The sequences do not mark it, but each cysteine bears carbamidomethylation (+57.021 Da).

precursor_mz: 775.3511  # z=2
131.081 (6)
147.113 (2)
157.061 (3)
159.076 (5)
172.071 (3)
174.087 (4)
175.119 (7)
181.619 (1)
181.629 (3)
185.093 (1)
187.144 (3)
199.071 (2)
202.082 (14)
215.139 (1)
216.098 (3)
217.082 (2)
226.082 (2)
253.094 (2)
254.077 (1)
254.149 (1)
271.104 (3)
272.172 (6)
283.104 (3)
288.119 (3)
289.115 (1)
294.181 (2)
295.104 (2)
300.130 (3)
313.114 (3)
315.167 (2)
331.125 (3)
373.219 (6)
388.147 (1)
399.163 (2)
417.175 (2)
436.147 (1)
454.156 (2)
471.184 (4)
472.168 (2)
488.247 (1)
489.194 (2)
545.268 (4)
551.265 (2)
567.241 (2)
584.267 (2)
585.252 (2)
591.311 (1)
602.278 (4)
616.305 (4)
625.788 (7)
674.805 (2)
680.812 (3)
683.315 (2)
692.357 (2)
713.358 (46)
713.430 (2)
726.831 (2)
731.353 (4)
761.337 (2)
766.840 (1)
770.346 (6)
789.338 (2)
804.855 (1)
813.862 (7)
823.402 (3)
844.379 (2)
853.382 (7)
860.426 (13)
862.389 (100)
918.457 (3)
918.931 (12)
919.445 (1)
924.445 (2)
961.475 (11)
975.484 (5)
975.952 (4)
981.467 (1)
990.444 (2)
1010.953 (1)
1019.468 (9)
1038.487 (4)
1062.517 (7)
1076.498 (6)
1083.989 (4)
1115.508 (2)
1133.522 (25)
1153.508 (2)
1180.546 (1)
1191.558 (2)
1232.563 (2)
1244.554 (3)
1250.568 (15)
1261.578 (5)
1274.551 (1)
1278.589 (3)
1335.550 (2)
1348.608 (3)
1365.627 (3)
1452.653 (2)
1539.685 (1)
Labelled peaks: 175.119 (y1), 272.172 (y2), 373.219 (y3), 488.247 (y4), 545.268 (y5), 616.305 (y6), 713.358 (y7), 860.426 (y8), 961.475 (y9), 1076.498 (y10), 1133.522 (y11), 1261.578 (y12), 1348.608 (y13), 674.805 (y13++), 202.082 (b2), 289.115 (b3), 417.175 (b4), 1115.508 (y11-H2O), 1244.554 (y12-NH3), 271.104 (b3-H2O), 399.163 (b4-H2O), 174.087 (a2), 766.840 (p-NH3++), 388.147 (int(SQGD))
Leading candidate: NSSQGDTFPAGDTPR [99%]
Modifications: none
Molecular formula: C63H96N20O26
Precursor mass error: +4.6 ppm
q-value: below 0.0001
Measured neutral mass: 1548.688 Da
Residues the ladder does not order: N1-S2

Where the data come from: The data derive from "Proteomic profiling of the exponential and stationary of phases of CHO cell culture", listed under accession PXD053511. In terms of species, the sample is from Cricetulus griseus. Sample conditions: strain: CHO-K1GS (non-antibody producing); material: cell pellet; medium: CD FortiCHO with 4 mM L-glutamine; treatment: cycloheximide before harvest; dose: 100 µg/ml for 5 min; time: 96 h (exponential phase). Proteolysis: trypsin. Precursors were fragmented using HCD; instrument: Orbitrap Eclipse.